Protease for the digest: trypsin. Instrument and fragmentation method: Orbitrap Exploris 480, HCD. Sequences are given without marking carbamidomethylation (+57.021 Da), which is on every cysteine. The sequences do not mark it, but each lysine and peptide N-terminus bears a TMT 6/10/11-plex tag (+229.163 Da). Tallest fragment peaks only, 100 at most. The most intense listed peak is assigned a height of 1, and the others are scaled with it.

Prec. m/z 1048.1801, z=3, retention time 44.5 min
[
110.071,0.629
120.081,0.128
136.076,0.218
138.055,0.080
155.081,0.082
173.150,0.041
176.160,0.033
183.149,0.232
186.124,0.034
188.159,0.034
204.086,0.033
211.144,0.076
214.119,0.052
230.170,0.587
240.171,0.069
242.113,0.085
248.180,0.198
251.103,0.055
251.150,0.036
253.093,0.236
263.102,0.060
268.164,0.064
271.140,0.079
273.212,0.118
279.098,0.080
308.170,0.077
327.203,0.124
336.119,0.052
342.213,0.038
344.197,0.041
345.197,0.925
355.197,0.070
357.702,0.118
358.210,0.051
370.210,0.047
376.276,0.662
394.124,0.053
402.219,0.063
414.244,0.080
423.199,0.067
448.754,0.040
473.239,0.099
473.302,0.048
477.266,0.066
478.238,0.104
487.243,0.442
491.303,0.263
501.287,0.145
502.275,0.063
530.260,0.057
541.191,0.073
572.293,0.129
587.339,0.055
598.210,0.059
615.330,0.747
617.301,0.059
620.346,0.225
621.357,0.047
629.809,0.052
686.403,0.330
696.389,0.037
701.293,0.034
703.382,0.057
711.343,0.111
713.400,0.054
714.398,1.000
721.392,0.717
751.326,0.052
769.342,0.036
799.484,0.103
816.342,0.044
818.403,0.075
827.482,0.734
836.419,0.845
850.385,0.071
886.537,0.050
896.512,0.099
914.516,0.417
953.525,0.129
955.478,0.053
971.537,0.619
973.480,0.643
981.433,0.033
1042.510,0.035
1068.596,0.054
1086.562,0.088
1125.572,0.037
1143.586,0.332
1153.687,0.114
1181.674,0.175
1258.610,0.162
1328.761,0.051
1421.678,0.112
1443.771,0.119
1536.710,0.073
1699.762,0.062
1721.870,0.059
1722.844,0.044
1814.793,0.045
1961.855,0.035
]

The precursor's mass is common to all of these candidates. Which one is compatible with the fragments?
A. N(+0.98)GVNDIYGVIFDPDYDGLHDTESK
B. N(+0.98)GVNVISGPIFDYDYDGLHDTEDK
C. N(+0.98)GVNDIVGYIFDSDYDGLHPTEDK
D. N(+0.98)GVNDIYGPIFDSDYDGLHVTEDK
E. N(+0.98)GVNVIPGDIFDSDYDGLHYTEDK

The answer is B. Matching the b and y ions to the spectrum gives 6 for A, 32 for B, 9 for C, 8 for D and 10 for E.

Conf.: 99%
Annotation: {"immonium H": 110.07, "immonium F": 120.08, "immonium Y": 136.08, "internal GP": 155.08, "internal PI-CO": 183.15, "internal VN-CO": 186.12, "internal PI": 211.14, "internal VN": 214.12, "cleaved tag": 230.17, "internal SGP": 242.11, "internal DY-CO": 251.10, "internal LH": 251.15, "internal HD": 253.09, "internal FD": 263.10, "internal GPI": 268.16, "internal GVN": 271.14, "internal DY": 279.10, "internal GLH": 308.17, "internal NVI": 327.20, "internal YDG": 336.12, "b1": 345.20, "internal ISGP": 355.20, "internal GVNV": 370.21, "y1": 376.28, "internal DYD": 394.12, "b2": 402.22, "internal DGLH": 423.20, "internal PIFD": 473.24, "y6-H2O²⁺": 478.24, "y6²⁺": 487.24, "y2": 491.30, "b3": 501.29, "internal FDYD": 541.19, "y8²⁺": 572.29, "a4": 587.34, "b4": 615.33, "y3": 620.35, "y9²⁺": 629.81, "a5": 686.40, "b5-H2O": 696.39, "y4-H2O": 703.38, "y10²⁺": 711.34, "b5": 714.40, "y4": 721.39, "internal PIFDYD": 751.33, "a6": 799.48, "y5-H2O": 818.40, "b6": 827.48, "y5": 836.42, "y12²⁺": 850.39, "b7-H2O": 896.51, "b7": 914.52, "b8-H2O": 953.53, "b8": 971.54, "y6": 973.48, "y14²⁺": 981.43, "precursor-NH3³⁺": 1042.51, "b9": 1068.60, "y7": 1086.56, "y8-H2O": 1125.57, "y8": 1143.59, "b10": 1181.67, "y9": 1258.61, "y10": 1421.68, "b12": 1443.77, "y11": 1536.71, "y12": 1699.76, "b14": 1721.87, "y13": 1814.79, "y14": 1961.86}